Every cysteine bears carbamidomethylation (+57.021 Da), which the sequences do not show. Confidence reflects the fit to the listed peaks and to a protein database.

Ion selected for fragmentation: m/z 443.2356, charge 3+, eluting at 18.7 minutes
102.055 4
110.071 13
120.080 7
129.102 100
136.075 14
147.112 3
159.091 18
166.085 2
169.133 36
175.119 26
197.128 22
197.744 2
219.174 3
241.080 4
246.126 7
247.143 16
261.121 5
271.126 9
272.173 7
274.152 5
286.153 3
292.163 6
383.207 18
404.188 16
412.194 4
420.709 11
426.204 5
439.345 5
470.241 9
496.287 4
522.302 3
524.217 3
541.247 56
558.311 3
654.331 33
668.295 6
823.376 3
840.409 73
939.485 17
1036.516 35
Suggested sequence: KYPVWIHNDR (prob. 99%)
Mods: none
Formula: C62H90N18O15
Theoretical neutral mass: 1326.6833 Da
Precursor mass error: +1.3 ppm
Intensity explained: 65%
Bonds covered: 7 of 9
Organism: Sordaria macrospora
Measured neutral mass: 1326.685 Da
Annotated peaks:
- 110.07: imm(H)
- 136.08: imm(Y)
- 159.09: imm(W)
- 169.13: internal PV-CO
- 175.12: y1
- 197.13: internal PV
- 261.12: internal YP
- 271.13: y4^2
- 274.15: b2-H2O
- 286.15: internal VW
- 292.16: b2
- 383.21: internal PVW
- 404.19: y3
- 412.19: y6-NH3^2
- 420.71: y6^2
- 470.24: y7^2
- 524.22: y4-NH3
- 541.25: y4
- 654.33: y5
- 823.38: y6-NH3
- 840.41: y6
- 939.49: y7

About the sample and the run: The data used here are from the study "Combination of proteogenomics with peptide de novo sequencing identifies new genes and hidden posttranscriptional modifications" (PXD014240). Origin (species): Sordaria macrospora. Sample conditions: strain: R19027 (wild type); genotype: wild type; genome: PRJNA391581; material: mycelium; time: 7 days; medium: BMM liquid medium; method: trypsin digestion, pH 8. Proteins were subjected to digestion with trypsin.